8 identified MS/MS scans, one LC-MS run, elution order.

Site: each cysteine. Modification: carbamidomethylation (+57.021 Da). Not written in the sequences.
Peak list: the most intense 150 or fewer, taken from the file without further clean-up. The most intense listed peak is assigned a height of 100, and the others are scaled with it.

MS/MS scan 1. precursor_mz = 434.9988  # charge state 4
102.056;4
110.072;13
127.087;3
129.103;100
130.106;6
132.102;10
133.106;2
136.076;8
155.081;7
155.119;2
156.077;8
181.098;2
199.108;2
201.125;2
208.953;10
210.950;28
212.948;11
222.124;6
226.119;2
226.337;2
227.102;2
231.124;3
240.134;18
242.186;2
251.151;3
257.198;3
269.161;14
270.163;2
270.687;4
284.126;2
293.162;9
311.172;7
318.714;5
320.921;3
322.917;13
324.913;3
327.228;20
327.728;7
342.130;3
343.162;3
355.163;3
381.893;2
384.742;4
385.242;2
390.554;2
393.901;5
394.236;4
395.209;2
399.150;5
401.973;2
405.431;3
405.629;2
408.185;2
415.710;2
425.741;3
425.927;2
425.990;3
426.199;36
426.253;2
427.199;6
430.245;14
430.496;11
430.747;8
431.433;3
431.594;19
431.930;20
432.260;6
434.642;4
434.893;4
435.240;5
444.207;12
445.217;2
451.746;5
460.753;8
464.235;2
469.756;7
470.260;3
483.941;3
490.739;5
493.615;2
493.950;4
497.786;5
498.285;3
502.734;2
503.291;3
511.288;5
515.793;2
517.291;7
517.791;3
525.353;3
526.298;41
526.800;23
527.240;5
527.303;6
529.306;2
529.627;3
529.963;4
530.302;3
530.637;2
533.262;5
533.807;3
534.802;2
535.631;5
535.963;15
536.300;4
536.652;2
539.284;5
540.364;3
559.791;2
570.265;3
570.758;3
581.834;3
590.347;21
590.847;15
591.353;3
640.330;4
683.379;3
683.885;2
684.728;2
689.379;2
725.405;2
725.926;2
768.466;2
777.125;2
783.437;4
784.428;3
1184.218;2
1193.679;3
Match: EKADIKGPEDKKKHL as its M+1 isotope (secure)
Backbone bonds with an ion: 10 of 14; Protein: ATP synthase F(1) complex subunit gamma, mitochondrial (ATP5F1C, P36542); Position in protein: 78-92
Annotated peaks: y1 = 132.102, y2 = 269.161, y4 = 525.353, y5++ = 327.228, y6 = 768.466, y6++ = 384.742, y8++ = 497.786, y9++ = 526.298, y10++ = 590.347, y10+++ = 393.901, y11+++ = 431.594, y13+++ = 493.615, b4 = 444.207, b14+++ = 535.631, y2-H2O = 251.151, y5-NH3++ = 318.714, y9-H2O++ = 517.291, y10-NH3++ = 581.834, b2-H2O = 240.134, b3-H2O = 311.172, b4-H2O = 426.199, b5-H2O = 539.284, b10-H2O++ = 533.262, b13-H2O++ = 725.405, a1 = 102.056, precursor-H2O++++ = 430.245, precursor-NH3++++ = 430.496, int. GP-CO = 127.087, int. GP = 155.081, int. PE-CO = 199.108, int. PE = 227.102, int. IK = 242.186, int. KK = 257.198, int. GPE = 284.126, int. PED = 342.130, int. GPED = 399.150, imm(H) = 110.072, y1 isotope = 133.106, y2 isotope = 270.163, y5++ isotope = 327.728, y6++ isotope = 385.242, y10+++ isotope = 394.236, b4-H2O isotope = 427.199, precursor-NH3++++ isotope = 430.747, y11+++ isotope = 431.930, y11+++ 2nd isotope = 432.260, y13+++ isotope = 493.950, y8++ isotope = 498.285, y9-H2O++ isotope = 517.791, y9++ isotope = 526.800, y9++ 2nd isotope = 527.303, b14+++ isotope = 535.963, b14+++ 2nd isotope = 536.300, y10++ isotope = 590.847, y10++ 2nd isotope = 591.353

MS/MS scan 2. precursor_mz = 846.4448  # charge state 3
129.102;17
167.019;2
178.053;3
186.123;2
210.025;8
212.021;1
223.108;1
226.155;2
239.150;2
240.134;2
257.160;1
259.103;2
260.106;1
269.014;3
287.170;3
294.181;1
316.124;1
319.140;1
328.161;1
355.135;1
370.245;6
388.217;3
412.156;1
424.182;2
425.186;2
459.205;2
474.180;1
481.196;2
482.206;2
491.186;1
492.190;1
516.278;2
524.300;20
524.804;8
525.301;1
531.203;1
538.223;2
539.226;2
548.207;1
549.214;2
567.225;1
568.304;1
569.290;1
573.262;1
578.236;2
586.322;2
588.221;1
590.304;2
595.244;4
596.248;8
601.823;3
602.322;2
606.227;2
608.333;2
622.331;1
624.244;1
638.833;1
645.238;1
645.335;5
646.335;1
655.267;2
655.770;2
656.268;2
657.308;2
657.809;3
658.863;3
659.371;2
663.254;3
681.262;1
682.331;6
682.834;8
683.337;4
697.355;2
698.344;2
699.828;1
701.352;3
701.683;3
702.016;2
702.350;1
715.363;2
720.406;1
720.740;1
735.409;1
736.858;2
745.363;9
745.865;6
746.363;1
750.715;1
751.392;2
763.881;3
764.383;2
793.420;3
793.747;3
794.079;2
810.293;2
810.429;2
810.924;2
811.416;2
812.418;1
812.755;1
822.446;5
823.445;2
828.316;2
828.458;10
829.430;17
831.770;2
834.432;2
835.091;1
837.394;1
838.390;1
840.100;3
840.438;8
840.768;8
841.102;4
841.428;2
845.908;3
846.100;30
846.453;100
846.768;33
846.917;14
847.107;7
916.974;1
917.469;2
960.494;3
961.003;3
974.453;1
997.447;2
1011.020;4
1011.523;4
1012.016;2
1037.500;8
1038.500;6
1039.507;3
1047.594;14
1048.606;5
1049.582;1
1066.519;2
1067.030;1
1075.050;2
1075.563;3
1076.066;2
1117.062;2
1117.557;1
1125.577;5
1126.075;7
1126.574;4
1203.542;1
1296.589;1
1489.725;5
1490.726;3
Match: TGKTQTSNVTNKNDPKSINSRVF as its M+1 isotope (secure)
Backbone bonds with an ion: 12 of 22; Protein: RNA-binding Raly-like protein (RALYL, Q86SE5); Position in protein: 2-24
Annotated peaks: y5 = 622.331, y6 = 735.409, y7 = 822.446, y9 = 1047.594, y9++ = 524.300, y11++ = 638.833, y14++ = 810.429, y16++ = 916.974, y17++ = 960.494, y18++ = 1011.020, y19++ = 1075.050, y20++ = 1125.577, y20+++ = 750.715, y21+++ = 793.420, b3 = 287.170, b4 = 388.217, b5 = 516.278, b9 = 917.469, b14 = 1489.725, b14++ = 745.363, y13-NH3++ = 751.392, y19-NH3++ = 1066.519, y20-NH3++ = 1117.062, b14-NH3++ = 736.858, precursor-H2O+++ = 840.100, precursor-NH3+++ = 840.438, y9++ isotope = 524.804, b14++ isotope = 745.865, b14++ 2nd isotope = 746.363, y21+++ isotope = 793.747, y21+++ 2nd isotope = 794.079, y14++ isotope = 810.924, y7 isotope = 823.445, precursor-NH3+++ isotope = 840.768, precursor-NH3+++ 2nd isotope = 841.102, y17++ isotope = 961.003, y18++ isotope = 1011.523, y9 isotope = 1048.606, y19-NH3++ isotope = 1067.030, y20-NH3++ isotope = 1117.557, y20++ isotope = 1126.075, y20++ 2nd isotope = 1126.574, b14 isotope = 1490.726

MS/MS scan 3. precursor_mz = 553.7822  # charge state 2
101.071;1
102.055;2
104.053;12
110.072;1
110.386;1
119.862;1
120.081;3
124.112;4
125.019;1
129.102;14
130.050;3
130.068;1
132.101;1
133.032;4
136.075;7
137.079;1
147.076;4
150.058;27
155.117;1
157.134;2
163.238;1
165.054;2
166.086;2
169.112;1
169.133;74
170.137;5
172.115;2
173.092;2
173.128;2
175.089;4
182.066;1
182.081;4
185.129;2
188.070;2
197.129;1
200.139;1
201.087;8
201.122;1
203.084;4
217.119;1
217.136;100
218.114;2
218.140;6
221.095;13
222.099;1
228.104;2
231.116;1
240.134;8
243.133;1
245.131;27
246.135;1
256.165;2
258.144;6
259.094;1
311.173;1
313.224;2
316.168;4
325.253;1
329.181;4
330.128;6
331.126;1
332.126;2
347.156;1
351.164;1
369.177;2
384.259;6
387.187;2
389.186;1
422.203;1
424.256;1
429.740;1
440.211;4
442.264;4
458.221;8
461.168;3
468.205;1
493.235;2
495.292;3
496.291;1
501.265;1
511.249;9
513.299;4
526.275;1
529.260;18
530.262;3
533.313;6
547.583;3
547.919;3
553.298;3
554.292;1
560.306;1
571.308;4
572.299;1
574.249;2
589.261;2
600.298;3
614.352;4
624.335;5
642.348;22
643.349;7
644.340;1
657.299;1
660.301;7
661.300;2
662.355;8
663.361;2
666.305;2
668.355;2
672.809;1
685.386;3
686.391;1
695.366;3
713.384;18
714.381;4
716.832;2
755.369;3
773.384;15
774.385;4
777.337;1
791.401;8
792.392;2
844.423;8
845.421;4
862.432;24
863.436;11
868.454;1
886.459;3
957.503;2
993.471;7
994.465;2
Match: IMAEEKALAM (secure)
Backbone bonds with an ion: 8 of 9; Protein: Trifunctional enzyme subunit beta, mitochondrial (HADHB, P55084); Position in protein: 320-329
Annotated peaks: y1 = 150.058, y2 = 221.095, y5 = 533.313, y6 = 662.355, y7 = 791.401, y8 = 862.432, y9 = 993.471, b2 = 245.131, b3 = 316.168, b5 = 574.249, b7 = 773.384, b9 = 957.503, y2-H2O = 203.084, y6-H2O = 644.340, y8-H2O = 844.423, b7-H2O = 755.369, b8-H2O = 868.454, a2 = 217.136, int. AL-CO = 157.134, int. AE-CO = 173.092, int. AL = 185.129, int. KA = 200.139, int. AE = 201.087, int. EK-H2O = 240.134, int. ALA = 256.165, int. EK = 258.144, int. EE = 259.094, int. EKA-H2O = 311.173, int. KAL = 313.224, int. EKA = 329.181, int. AEE = 330.128, int. MAE = 332.126, int. EEK-H2O = 369.177, int. KALA = 384.259, int. EEK = 387.187, int. EKAL = 442.264, int. AEEK = 458.221, int. MAEE = 461.168, imm(E) = 102.055, imm(M) = 104.053, a2 isotope = 218.140, y2 isotope = 222.099, b2 isotope = 246.135, y6 isotope = 663.361, b7 isotope = 774.385, y8-H2O isotope = 845.421, y8 isotope = 863.436

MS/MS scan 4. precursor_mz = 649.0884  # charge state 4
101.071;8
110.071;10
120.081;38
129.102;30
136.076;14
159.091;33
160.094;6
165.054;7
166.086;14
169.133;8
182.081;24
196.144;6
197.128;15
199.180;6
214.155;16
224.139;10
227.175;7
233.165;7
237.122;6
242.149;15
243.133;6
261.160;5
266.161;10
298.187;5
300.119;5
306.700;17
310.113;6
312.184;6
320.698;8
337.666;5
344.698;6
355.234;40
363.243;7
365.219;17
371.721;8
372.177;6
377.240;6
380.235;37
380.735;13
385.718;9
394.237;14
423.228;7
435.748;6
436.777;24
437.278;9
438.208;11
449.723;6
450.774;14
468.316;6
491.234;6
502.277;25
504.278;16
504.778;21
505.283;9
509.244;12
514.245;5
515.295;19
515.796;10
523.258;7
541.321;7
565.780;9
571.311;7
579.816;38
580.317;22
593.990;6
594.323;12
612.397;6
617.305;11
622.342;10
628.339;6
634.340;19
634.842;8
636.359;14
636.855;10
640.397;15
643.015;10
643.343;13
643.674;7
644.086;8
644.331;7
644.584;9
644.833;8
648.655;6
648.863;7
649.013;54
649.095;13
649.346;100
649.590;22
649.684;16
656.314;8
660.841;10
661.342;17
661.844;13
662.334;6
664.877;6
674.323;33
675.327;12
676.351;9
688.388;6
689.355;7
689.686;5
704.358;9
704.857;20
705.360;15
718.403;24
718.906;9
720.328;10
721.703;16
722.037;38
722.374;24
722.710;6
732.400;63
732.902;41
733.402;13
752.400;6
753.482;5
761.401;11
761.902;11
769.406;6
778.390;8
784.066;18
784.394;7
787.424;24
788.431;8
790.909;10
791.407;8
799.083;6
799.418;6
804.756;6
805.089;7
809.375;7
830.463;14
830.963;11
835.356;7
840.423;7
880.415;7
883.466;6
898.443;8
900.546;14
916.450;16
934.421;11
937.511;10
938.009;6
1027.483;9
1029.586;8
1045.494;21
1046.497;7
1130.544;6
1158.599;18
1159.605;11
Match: RAEITGPDGTRLPVPVVDHKN(deam)GTY (probable)
Backbone bonds with an ion: 9 of 23; Protein: Tripartite motif-containing protein 3 (TRIM3, O75382); Position in protein: 363-386
Annotated peaks: y1 = 182.081, y6 = 720.328, y7 = 835.356, y8 = 934.421, y10 = 1130.544, y10++ = 565.780, b5 = 571.311, b6 = 628.339, b8 = 840.423, b12++ = 634.340, b12+++ = 423.228, b14++ = 732.400, b16++ = 830.463, b18++ = 937.511, b23+++ = 804.756, b9-NH3 = 880.415, b10-NH3++ = 491.234, precursor-H2O++++ = 644.584, precursor-NH3++++ = 644.833, imm(H) = 110.071, imm(Y) = 136.076, b12++ isotope = 634.842, b14++ isotope = 732.902, b14++ 2nd isotope = 733.402, b23+++ isotope = 805.089, b16++ isotope = 830.963, b18++ isotope = 938.009

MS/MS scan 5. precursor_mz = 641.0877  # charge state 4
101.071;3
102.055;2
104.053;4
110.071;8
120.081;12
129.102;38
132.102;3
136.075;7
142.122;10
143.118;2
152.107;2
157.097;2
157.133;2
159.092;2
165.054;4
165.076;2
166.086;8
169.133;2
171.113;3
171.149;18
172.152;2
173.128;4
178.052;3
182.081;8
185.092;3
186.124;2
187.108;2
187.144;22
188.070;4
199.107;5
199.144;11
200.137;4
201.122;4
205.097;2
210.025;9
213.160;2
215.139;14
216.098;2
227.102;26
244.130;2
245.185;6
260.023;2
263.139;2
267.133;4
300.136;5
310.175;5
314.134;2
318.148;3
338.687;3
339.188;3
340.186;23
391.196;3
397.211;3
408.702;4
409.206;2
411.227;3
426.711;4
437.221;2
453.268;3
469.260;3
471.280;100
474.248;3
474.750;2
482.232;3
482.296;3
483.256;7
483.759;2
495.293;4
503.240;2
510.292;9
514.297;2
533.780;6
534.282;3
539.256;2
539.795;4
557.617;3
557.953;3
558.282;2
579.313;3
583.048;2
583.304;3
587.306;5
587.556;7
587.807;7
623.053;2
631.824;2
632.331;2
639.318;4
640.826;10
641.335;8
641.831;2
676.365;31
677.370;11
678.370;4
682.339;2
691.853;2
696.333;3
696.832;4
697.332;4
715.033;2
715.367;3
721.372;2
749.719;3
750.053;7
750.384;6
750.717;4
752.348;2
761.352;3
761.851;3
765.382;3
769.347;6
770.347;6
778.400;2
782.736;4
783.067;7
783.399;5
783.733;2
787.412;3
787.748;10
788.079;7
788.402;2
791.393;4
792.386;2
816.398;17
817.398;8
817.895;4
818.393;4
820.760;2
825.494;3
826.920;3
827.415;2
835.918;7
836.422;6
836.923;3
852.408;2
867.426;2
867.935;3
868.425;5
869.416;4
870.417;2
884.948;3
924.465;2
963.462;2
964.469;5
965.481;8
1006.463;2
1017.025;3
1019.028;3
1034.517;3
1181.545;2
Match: ITPSEKSVHSLISDFKDPPTAKY as its M+1 isotope (probable)
Backbone bonds with an ion: 7 of 22; Protein: Syntaxin-binding protein 1 (STXBP1, P61764); Position in protein: 77-99
Annotated peaks: y1 = 182.081, y2 = 310.175, y5 = 579.313, y6 = 676.365, y6++ = 338.687, y7 = 791.393, y21+++ = 782.736, y21++++ = 587.306, b2 = 215.139, b10++ = 533.780, a2 = 187.144, imm(E) = 102.055, imm(H) = 110.071, imm(F) = 120.081, imm(Y) = 136.075, y6++ isotope = 339.188, b10++ isotope = 534.282, y21++++ isotope = 587.556, y21++++ 2nd isotope = 587.807, y6 isotope = 677.370, y6 2nd isotope = 678.370, y21+++ isotope = 783.067, y21+++ 2nd isotope = 783.399, y21+++ 3rd isotope = 783.733

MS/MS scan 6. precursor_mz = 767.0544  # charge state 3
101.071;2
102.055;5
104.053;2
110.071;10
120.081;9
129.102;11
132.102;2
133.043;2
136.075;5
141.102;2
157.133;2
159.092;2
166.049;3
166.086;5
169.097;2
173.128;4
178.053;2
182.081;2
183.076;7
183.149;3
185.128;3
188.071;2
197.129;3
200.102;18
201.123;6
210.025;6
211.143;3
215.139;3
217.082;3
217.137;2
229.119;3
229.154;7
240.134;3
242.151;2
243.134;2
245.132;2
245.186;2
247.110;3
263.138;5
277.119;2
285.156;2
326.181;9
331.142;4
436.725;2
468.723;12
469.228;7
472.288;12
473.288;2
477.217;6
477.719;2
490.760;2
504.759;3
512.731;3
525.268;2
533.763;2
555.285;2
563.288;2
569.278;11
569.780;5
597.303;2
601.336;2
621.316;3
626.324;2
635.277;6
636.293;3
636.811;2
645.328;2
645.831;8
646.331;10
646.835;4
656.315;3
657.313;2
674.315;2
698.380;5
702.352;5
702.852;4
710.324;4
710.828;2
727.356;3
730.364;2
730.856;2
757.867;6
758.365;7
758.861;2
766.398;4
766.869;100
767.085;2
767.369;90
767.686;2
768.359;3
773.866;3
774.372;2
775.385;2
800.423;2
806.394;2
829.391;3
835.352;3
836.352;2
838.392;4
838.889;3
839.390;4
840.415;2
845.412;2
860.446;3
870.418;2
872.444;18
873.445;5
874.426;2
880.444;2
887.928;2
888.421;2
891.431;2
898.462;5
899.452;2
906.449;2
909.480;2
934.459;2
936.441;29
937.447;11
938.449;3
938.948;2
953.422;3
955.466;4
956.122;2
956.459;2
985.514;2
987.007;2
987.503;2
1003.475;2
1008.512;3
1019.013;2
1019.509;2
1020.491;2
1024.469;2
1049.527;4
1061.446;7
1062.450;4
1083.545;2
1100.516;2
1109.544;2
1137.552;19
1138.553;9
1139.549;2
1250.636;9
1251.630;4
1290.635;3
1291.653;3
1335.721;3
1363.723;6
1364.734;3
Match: IAPRPSEEGAEILPAM(ox)AMRPF (probable)
Backbone bonds with an ion: 10 of 20; Protein: Acetyl-coenzyme A synthetase 2-like, mitochondrial (ACSS1, Q9NUB1); Position in protein: 453-473
Annotated peaks: y1 = 166.086, y2 = 263.138, y5 = 621.316, y7 = 839.390, y8 = 936.441, y8++ = 468.723, y9 = 1049.527, y9++ = 525.268, y11++ = 646.331, b2 = 185.128, b8 = 880.444, b10 = 1008.512, b10++ = 504.759, b11 = 1137.552, b11++ = 569.278, b12 = 1250.636, b13 = 1363.723, b19++ = 1019.013, y8-CH4SO = 872.444, y8-CH4SO++ = 436.725, a2 = 157.133, a13 = 1335.721, int. PAM(ox)AMR = 674.315, imm(E) = 102.055, imm(M) = 104.053, imm(F) = 120.081, y8++ isotope = 469.228, b11++ isotope = 569.780, y11++ isotope = 646.835, y8-CH4SO isotope = 873.445, y8 isotope = 937.447, y8 2nd isotope = 938.449, b19++ isotope = 1019.509, b11 isotope = 1138.553, b11 2nd isotope = 1139.549, b12 isotope = 1251.630, b13 isotope = 1364.734

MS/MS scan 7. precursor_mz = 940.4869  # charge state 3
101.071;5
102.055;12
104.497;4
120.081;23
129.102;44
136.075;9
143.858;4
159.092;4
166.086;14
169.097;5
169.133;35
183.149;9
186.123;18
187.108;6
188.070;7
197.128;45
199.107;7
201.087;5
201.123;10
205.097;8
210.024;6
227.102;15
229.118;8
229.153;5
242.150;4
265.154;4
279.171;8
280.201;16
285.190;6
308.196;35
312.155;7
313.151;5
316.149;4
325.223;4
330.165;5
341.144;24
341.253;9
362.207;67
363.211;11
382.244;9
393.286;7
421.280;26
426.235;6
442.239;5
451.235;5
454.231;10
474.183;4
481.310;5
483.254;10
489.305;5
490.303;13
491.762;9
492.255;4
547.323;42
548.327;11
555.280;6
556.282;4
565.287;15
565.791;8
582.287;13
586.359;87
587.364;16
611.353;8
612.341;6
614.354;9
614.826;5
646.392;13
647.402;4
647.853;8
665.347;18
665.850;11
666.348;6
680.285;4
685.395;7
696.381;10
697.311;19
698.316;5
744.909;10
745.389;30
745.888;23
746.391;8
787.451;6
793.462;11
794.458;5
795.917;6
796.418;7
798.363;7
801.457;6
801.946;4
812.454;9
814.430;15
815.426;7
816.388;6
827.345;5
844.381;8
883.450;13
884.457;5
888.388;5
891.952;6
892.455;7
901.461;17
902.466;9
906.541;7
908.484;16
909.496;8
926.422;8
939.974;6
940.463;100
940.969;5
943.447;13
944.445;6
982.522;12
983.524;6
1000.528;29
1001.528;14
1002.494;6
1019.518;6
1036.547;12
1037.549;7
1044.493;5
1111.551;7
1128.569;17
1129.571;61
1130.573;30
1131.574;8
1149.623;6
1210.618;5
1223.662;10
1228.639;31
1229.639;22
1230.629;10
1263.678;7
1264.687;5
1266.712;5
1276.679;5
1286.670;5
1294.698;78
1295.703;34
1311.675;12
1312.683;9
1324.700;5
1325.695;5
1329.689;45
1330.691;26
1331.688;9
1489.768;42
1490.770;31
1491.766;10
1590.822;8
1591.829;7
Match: KIVSGEAESVEVTPENLQDFVGKPVF as its M+1 isotope (secure)
Backbone bonds with an ion: 20 of 25; Protein: Lon protease homolog, mitochondrial (LONP1, P36776); Position in protein: 726-751
Annotated peaks: y1 = 166.086, y2 = 265.154, y3 = 362.207, y4 = 490.303, y5 = 547.323, y6 = 646.392, y7 = 793.462, y8 = 908.484, y9 = 1036.547, y10 = 1149.623, y11 = 1263.678, y13 = 1489.768, y13++ = 745.389, y14 = 1590.822, y14++ = 795.917, b3 = 341.253, b6 = 614.354, b7 = 685.395, b8 = 814.430, b9 = 901.461, b9++ = 451.235, b10 = 1000.528, b11 = 1129.571, b11++ = 565.287, b12 = 1228.639, b12++ = 614.826, b13 = 1329.689, b13++ = 665.347, b17++ = 891.952, y9-NH3 = 1019.518, b8-H2O = 796.418, b9-H2O = 883.450, b10-H2O = 982.522, b10-H2O++ = 491.762, b10-NH3++ = 492.255, b11-H2O = 1111.551, b12-H2O = 1210.618, b13-H2O = 1311.675, a6 = 586.359, int. VS-H2O = 169.097, int. PV-CO = 169.133, int. GK = 186.123, int. VS = 187.108, int. PV = 197.128, int. TP = 199.107, int. EA = 201.087, int. VT = 201.123, int. PE = 227.102, int. VE = 229.118, int. LQ = 242.150, int. VGK = 285.190, int. EVT-H2O = 312.155, int. ESV = 316.149, int. KPV = 325.223, int. EVT = 330.165, int. PEN = 341.144, int. VGKP = 382.244, int. PENL = 454.231, int. PENLQ = 582.287, int. PENLQD = 697.311, imm(Q) = 101.071, imm(E) = 102.055, imm(F) = 120.081, y3 isotope = 363.211, y5 isotope = 548.327, b11++ isotope = 565.791, a6 isotope = 587.364, b13++ isotope = 665.850, b13++ 2nd isotope = 666.348, int. PENLQD isotope = 698.316, y13++ isotope = 745.888, y13++ 2nd isotope = 746.391, y7 isotope = 794.458, b8 isotope = 815.426, b9-H2O isotope = 884.457, b17++ isotope = 892.455, b9 isotope = 902.466, b10-H2O isotope = 983.524, b10 isotope = 1001.528, y9 isotope = 1037.549, b11 isotope = 1130.573, b11 2nd isotope = 1131.574, b12 isotope = 1229.639, y11 isotope = 1264.687, b13-H2O isotope = 1312.683, b13 isotope = 1330.691, b13 2nd isotope = 1331.688, y13 isotope = 1490.770, y13 2nd isotope = 1491.766, y14 isotope = 1591.829

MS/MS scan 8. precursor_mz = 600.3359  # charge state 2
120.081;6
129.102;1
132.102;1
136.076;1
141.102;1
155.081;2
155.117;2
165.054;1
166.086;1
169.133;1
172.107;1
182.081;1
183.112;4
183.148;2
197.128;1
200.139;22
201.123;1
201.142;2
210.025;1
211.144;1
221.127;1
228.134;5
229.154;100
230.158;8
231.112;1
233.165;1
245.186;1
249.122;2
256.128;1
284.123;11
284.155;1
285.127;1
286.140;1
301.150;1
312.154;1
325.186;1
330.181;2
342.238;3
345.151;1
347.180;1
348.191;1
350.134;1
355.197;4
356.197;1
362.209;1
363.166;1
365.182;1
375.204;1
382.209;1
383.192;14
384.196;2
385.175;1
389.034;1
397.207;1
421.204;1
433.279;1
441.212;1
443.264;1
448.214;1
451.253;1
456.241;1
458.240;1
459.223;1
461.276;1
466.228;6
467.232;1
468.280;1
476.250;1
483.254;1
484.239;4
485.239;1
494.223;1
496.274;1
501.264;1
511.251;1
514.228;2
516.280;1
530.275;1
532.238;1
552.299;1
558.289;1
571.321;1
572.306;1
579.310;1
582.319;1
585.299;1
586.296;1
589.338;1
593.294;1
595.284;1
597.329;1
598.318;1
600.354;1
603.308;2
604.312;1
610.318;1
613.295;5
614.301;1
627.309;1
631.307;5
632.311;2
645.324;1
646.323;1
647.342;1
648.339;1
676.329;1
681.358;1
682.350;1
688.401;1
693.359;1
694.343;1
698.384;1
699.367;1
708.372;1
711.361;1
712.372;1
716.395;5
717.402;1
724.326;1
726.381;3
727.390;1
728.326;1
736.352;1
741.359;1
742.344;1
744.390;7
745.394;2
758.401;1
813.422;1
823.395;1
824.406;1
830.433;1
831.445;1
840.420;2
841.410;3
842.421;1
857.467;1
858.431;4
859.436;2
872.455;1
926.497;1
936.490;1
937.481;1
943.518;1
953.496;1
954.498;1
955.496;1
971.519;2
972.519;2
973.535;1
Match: NLPGEVTFLPL (probable)
Backbone bonds with an ion: 9 of 10; Protein: Structural maintenance of chromosomes protein 3 (SMC3, Q9UQE7); Position in protein: 580-590
Annotated peaks: y1 = 132.102, y2 = 229.154, y3 = 342.238, b2 = 228.134, b3 = 325.186, b4 = 382.209, b5 = 511.251, b6 = 610.318, b7 = 711.361, b8 = 858.431, b9 = 971.519, y2-H2O = 211.144, y8-H2O = 857.467, b4-NH3 = 365.182, b5-NH3 = 494.223, b6-NH3 = 593.294, b7-H2O = 693.359, b7-NH3 = 694.343, b8-H2O = 840.420, b8-NH3 = 841.410, b9-NH3 = 954.498, a2 = 200.139, a5 = 483.254, a6 = 582.319, a8 = 830.433, a9 = 943.518, int. PG = 155.081, int. VT-H2O = 183.112, int. VT = 201.123, int. TF-CO = 221.127, int. TF-H2O = 231.112, int. TF = 249.122, int. PGE = 284.123, int. GEV = 286.140, int. VTF-H2O = 330.181, int. VTF = 348.191, int. TFL = 362.209, int. PGEV = 383.192, int. LPGE = 397.207, int. VTFL = 461.276, int. PGEVT = 484.239, int. PGEVTF = 631.307, imm(F) = 120.081, a2 isotope = 201.142, y2 isotope = 230.158, int. PGE isotope = 285.127, int. PGEV isotope = 384.196, int. PGEVT isotope = 485.239, int. PGEVTF isotope = 632.311, b8-NH3 isotope = 842.421, b8 isotope = 859.436, b9-NH3 isotope = 955.496, b9 isotope = 972.519

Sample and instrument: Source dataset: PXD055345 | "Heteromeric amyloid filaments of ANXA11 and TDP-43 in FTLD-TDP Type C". The origin of the sample is Homo sapiens. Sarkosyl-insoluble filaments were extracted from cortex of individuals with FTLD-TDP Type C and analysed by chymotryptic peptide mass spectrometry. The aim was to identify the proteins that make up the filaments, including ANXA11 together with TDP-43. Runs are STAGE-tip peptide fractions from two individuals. Sample details: material: prefrontal cortex, sarkosyl-insoluble filament extract; clinical group: FTLD-TDP type C; extract: sarkosyl-insoluble, chymotrypsin digest; fraction: 1. Proteolytic enzyme: chymotrypsin. Mass spectrometer: Q Exactive Plus. Fragmentation method: HCD.